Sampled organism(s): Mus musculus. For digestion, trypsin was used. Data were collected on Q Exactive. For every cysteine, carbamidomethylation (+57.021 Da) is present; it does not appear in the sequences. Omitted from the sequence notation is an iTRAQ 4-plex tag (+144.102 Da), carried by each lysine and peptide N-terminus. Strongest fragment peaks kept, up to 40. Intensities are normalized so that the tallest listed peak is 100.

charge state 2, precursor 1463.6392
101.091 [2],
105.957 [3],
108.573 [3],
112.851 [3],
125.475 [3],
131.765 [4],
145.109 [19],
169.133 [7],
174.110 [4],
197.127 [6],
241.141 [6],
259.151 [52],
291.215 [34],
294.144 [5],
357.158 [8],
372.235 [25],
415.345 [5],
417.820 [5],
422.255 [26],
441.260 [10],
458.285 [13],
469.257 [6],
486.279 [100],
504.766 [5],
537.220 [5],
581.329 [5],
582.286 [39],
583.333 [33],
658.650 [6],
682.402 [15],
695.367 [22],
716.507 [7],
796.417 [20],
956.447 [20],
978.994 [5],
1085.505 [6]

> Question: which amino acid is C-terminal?
Lysine (K).

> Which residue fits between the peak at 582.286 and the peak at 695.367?
Gap of 113.081 observed, consistent with residue mass 113.084 for leucine or isoleucine (L/I).

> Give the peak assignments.
291.215 y1, 422.255 y2, 582.286 y3, 695.367 y4, 796.417 y5, 956.447 y6, 259.151 b1, 372.235 b2, 486.279 b3, 583.333 b4, 682.402 b5, 469.257 b3-NH3, 458.285 a3, 169.133 PV-CO internal, 197.127 PV internal, 357.158 PVC internal, 145.109 tag ion

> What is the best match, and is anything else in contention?
NLNPVCGTDM[Oxidation]NTYSNECTLCMK, firm

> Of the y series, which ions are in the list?
y1, y2, y3, y4, y5 and y6.

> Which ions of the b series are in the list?
b1, b2, b3, b4 and b5.

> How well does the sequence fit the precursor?
Theoretical m/z 1463.6412; mass error -1.4 ppm.

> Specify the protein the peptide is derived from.
Serine protease inhibitor Kazal-type 2 (Spink2, Q8BMY7), residues 49 to 70.